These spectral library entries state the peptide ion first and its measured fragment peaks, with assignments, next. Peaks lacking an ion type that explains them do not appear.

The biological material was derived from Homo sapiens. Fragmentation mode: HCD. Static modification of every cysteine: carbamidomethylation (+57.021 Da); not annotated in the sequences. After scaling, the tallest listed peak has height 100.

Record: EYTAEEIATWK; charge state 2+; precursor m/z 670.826
[265.119, 100] (a2), [876.448, 58] (y7), [747.405, 52] (y6), [947.488, 51] (y8),
[1048.540, 49] (y9), [376.152, 45] (b3-H2O), [505.278, 42] (y4), [434.241, 38] (y3),
[333.193, 34] (y2), [136.076, 31] (Y immonium), [618.363, 30] (y5), [173.093, 29] (internal TA),
[147.114, 23] (y1), [275.103, 22] (b2-H2O), [145.098, 17] (internal TA-CO), [447.188, 16] (b4-H2O),
[129.103, 16] (y1-H2O), [293.114, 16] (b2), [130.087, 12] (y1-NH3), [159.092, 12] (W immonium),
[201.088, 11] (internal AE), [487.267, 11] (y4-H2O), [302.136, 10] (internal TAE), [729.393, 9] (y6-H2O),
[259.094, 9] (internal EE), [431.180, 9] (internal TAEE), [155.082, 8] (internal TA-H2O), [576.234, 8] (b5-H2O),
[260.140, 5] (internal TW-CO), [288.136, 4] (internal TW), [1031.521, 4] (y9-H2O isotope), [1030.514, 4] (y9-H2O),
[600.357, 3] (y5-H2O), [241.082, 3] (internal EE-H2O)
Probability correct: 99%

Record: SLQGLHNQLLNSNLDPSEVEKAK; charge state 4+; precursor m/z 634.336
[173.129, 100] (a2), [887.482, 72] (y8), [444.246, 21] (y8 2+), [201.124, 19] (b2),
[202.083, 18] (internal NS), [790.430, 16] (y7), [129.102, 16] (y1-H2O), [878.445, 14] (b8),
[1002.510, 14] (y9), [228.134, 12] (internal LN), [574.355, 9] (y5), [991.532, 9] (b9),
[703.396, 8] (y6), [346.245, 7] (y3), [475.288, 7] (y4), [314.134, 7] (internal PSE),
[147.113, 6] (y1), [670.341, 6] (internal PSEVEK), [218.150, 6] (y2), [185.092, 6] (internal PS),
[542.246, 6] (internal PSEVE), [1115.602, 5] (y10), [157.097, 5] (internal PS-CO), [439.728, 5] (b8 2+),
[329.182, 5] (b3), [636.348, 5] (b6), [296.124, 5] (internal PSE-H2O), [200.139, 5] (y2-H2O),
[316.126, 4] (internal NSN), [869.476, 4] (y8-H2O), [413.203, 4] (internal LDPS), [174.087, 4] (internal NS-CO),
[242.150, 4] (internal LQ), [130.086, 4] (y1-NH3), [298.115, 4] (internal NSN-H2O), [715.857, 4] (y13 2+),
[380.168, 3] (internal HNQ), [328.235, 3] (y3-H2O), [773.407, 3] (y7-NH3), [1104.615, 3] (b10),
[184.072, 3] (internal NS-H2O)
Probability correct: 99%

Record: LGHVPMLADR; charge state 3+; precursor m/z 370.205
[361.184, 100] (y3), [474.269, 82] (y4), [175.120, 63] (y1), [308.173, 43] (b3),
[407.242, 31] (b4), [635.335, 20] (b6), [504.295, 20] (b5), [110.072, 19] (H immonium),
[195.089, 18] (internal GH), [290.145, 17] (y2), [702.362, 15] (y6), [379.246, 13] (a4),
[294.156, 13] (y5-H2O 2+), [273.120, 11] (y2-NH3), [605.310, 11] (y5), [158.093, 9] (y1-NH3),
[344.157, 7] (y3-NH3), [237.136, 7] (internal HV), [252.651, 6] (b5 2+), [476.302, 6] (a5),
[607.341, 6] (a6), [209.141, 5] (internal HV-CO), [167.093, 4] (internal GH-CO), [457.241, 4] (y4-NH3),
[229.101, 4] (internal PM), [201.106, 3] (internal PM-CO), [153.103, 3] (b2-H2O), [391.212, 2] (internal GHVP),
[801.433, 2] (y7), [187.072, 2] (internal AD), [185.129, 2] (internal LA), [351.685, 2] (y6 2+),
[181.096, 2] (y3 2+), [112.087, 2] (R-NH3 immonium), [157.134, 1] (internal LA-CO)
Probability correct: 99%

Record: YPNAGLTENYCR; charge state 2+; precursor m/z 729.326
[1012.452, 100] (y8), [842.346, 78] (y6), [1197.530, 68] (y10), [1083.487, 64] (y9),
[136.075, 59] (Y immonium), [175.119, 47] (y1), [212.103, 41] (internal PN), [612.253, 30] (y4),
[647.795, 29] (y11 2+), [955.437, 27] (y7), [233.128, 26] (a2), [261.123, 26] (b2),
[375.165, 22] (b3), [741.300, 21] (y5), [283.139, 21] (internal PNA), [720.817, 8] (parent-NH3 2+),
[186.087, 8] (internal NA), [498.213, 6] (y3), [184.107, 5] (internal PN-CO), [639.282, 5] (y11-NH3 2+),
[112.087, 5] (R-NH3 immonium), [340.162, 5] (internal PNAG), [243.110, 4] (b2-H2O)
Probability correct: 98%

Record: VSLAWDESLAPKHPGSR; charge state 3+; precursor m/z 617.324
[778.433, 100] (y7), [416.226, 69] (y4), [175.119, 50] (y1), [849.470, 41] (y8),
[282.182, 40] (b3-H2O), [553.284, 31] (y5), [235.119, 30] (internal HP), [159.092, 30] (W immonium),
[201.124, 26] (internal SL), [187.108, 26] (b2), [173.129, 26] (internal SL-CO), [330.167, 22] (internal ESL),
[1293.658, 20] (y12), [740.369, 17] (y13 2+), [775.888, 17] (y14 2+), [272.161, 17] (internal SLA),
[647.332, 15] (y12 2+), [159.113, 14] (a2), [1049.586, 14] (y10), [226.155, 14] (internal PK),
[258.124, 14] (internal AW), [312.156, 14] (internal ESL-H2O), [169.097, 13] (b2-H2O), [962.557, 13] (y9),
[589.817, 11] (y11 2+), [157.134, 11] (internal LA-CO), [425.240, 10] (y8 2+), [217.083, 10] (internal ES),
[302.115, 10] (internal WD), [332.110, 9] (internal DES), [373.152, 9] (internal AWD), [185.129, 9] (internal LA),
[681.382, 8] (y6), [207.125, 8] (internal HP-CO), [300.193, 8] (b3), [314.099, 6] (internal DES-H2O),
[158.093, 6] (y1-NH3), [445.194, 6] (internal DESL), [431.157, 6] (internal WDE), [230.130, 6] (internal AW-CO),
[875.952, 5] (y16 2+), [761.412, 5] (y7-NH3), [199.072, 5] (internal ES-H2O), [831.465, 5] (y8-H2O)
Probability correct: 99%